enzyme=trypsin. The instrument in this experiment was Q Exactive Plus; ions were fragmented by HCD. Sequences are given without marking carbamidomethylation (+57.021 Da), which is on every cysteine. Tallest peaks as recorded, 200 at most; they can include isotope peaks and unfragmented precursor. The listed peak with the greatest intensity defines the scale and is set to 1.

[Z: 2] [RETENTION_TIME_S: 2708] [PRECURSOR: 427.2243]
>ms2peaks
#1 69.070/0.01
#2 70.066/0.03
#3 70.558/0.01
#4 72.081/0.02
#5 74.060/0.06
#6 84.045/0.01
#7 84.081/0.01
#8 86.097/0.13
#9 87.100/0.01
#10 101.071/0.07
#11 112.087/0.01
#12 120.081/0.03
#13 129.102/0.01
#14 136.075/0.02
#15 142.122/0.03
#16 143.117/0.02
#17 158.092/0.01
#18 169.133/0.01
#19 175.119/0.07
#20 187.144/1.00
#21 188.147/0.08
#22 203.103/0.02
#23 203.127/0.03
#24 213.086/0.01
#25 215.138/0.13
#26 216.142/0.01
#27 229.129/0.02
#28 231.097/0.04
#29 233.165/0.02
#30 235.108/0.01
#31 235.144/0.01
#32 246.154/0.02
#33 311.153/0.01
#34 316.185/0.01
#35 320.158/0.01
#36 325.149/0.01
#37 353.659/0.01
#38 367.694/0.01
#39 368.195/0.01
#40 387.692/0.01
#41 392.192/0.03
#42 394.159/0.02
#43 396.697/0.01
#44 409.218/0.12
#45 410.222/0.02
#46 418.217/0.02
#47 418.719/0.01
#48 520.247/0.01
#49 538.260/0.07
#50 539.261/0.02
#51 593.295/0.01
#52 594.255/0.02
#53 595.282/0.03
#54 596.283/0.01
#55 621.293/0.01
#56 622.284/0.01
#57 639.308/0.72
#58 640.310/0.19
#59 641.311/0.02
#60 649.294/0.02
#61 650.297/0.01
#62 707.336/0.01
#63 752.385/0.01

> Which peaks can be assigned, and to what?
* 175.119 = y1
* 246.154 = y2
* 409.218 = y3
* 538.260 = y4
* 639.308 = y5
* 320.158 = y5^2
* 752.385 = y6
* 215.138 = b2
* 316.185 = b3
* 158.092 = y1-NH3
* 229.129 = y2-NH3
* 392.192 = y3-NH3
* 520.247 = y4-H2O
* 621.293 = y5-H2O
* 622.284 = y5-NH3
* 311.153 = y5-H2O^2
* 367.694 = y6-H2O^2
* 74.060 = a1
* 187.144 = a2
* 418.217 = precursor-H2O^2
* 203.103 = int. TE-CO
* 213.086 = int. TE-H2O
* 231.097 = int. TE
* 235.108 = int. YA
* 394.159 = int. TEY
* 84.045 = Imm-E-H2O
* 86.097 = Imm-L/I
* 112.087 = Imm-R-NH3
* 136.075 = Imm-Y
* 87.100 = Imm-L/I iso1
* 188.147 = a2 iso1
* 216.142 = b2 iso1
* 368.195 = y6-H2O^2 iso1
* 410.222 = y3 iso1
* 418.719 = precursor-H2O^2 iso1
* 539.261 = y4 iso1
* 640.310 = y5 iso1
* 641.311 = y5 iso2

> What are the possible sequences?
{"TITEYAR": 0.99}

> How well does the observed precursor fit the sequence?
Compared with the calculated m/z (427.2243), the error amounts to -0.1 ppm.

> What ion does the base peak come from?
Ion: a2. m/z: 187.144. Corresponds to the first 2 residues (TI), charge 1+, minus CO.

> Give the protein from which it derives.
Glycogen phosphorylase, brain form (PYGB, P11216), residues 817 to 823.

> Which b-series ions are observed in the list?
b2 and b3.